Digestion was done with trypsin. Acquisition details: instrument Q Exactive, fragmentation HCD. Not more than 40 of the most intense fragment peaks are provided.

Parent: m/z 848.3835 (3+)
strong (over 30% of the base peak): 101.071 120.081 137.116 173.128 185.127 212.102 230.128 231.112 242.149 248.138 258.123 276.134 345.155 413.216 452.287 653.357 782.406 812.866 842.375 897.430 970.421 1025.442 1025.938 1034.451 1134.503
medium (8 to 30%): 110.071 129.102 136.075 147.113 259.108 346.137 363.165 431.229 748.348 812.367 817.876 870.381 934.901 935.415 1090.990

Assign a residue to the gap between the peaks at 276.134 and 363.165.
The match is serine (S): gap 87.031, residue mass 87.032.

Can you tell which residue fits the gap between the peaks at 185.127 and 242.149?
Taking the difference yields 57.022, in agreement with glycine (G), residue mass 57.021.

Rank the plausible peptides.
1. QFSIQAEDER(+10)ESTDDESNPLGR(+10) 0.99

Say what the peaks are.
[(185.127, "y1+"), (242.149, "y2+"), (452.287, "y4+"), (653.357, "y6+"), (782.406, "y7+"), (897.430, "y8+"), (748.348, "y13++"), (812.866, "y14++"), (870.381, "y15++"), (934.901, "y16++"), (970.421, "y17++"), (1034.451, "y18++"), (1090.990, "y19++"), (1134.503, "y20++"), (276.134, "b2+"), (363.165, "b3+"), (1025.442, "y18-H2O++"), (1025.938, "y18-NH3++"), (258.123, "b2-H2O+"), (259.108, "b2-NH3+"), (345.155, "b3-H2O+"), (346.137, "b3-NH3+"), (101.071, "a1+"), (248.138, "a2+"), (842.375, "prec-H2O+++"), (212.102, "internal-NP"), (120.081, "imm F")]